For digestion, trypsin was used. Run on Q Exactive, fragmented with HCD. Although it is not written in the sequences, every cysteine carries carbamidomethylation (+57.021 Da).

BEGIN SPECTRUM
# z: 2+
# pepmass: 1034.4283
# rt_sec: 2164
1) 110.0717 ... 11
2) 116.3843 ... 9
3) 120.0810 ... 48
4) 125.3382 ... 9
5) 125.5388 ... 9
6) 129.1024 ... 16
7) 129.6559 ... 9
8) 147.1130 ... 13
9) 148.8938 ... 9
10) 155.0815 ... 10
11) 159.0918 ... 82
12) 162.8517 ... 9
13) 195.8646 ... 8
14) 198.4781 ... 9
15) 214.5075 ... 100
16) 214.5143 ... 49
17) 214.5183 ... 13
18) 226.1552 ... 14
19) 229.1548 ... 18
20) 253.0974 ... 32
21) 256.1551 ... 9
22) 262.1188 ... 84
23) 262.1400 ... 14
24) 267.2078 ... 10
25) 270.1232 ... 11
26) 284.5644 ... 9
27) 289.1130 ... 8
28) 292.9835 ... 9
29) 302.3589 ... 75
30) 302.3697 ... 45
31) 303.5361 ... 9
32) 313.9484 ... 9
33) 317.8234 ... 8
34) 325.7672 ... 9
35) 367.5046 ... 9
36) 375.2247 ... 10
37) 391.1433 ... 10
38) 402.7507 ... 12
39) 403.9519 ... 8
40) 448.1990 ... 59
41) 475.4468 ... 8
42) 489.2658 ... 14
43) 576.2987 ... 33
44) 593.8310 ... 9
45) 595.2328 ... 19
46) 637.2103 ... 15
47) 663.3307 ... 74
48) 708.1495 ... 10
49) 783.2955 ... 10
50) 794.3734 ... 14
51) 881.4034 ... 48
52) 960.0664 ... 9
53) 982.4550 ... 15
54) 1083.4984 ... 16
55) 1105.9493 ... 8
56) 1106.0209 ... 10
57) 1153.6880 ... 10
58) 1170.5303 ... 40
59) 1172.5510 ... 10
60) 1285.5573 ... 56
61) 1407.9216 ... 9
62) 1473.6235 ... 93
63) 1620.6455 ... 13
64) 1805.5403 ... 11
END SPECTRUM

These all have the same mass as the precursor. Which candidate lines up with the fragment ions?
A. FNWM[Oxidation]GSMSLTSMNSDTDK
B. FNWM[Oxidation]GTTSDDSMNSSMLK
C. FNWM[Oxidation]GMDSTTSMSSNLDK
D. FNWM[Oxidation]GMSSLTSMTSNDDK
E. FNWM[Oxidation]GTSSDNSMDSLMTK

Which one? C, FNWM[Oxidation]GMDSTTSMSSNLDK. A count of matched b and y ions gives 7 for A, 6 for B, 18 for C, 9 for D and 6 for E.

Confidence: 99%
Peaks accounted for: 120.0810 = Imm-F, 129.1024 = y1-H2O, 147.1130 = y1, 159.0918 = Imm-W, 262.1188 = b2, 262.1400 = y2, 289.1130 = int SSN, 375.2247 = y3, 391.1433 = int WM[Oxidation]G, 448.1990 = b3, 489.2658 = y4, 576.2987 = y5, 595.2328 = b4, 663.3307 = y6, 783.2955 = b6, 794.3734 = y7, 881.4034 = y8, 982.4550 = y9, 1083.4984 = y10, 1170.5303 = y11, 1285.5573 = y12, 1473.6235 = y14, 1620.6455 = y15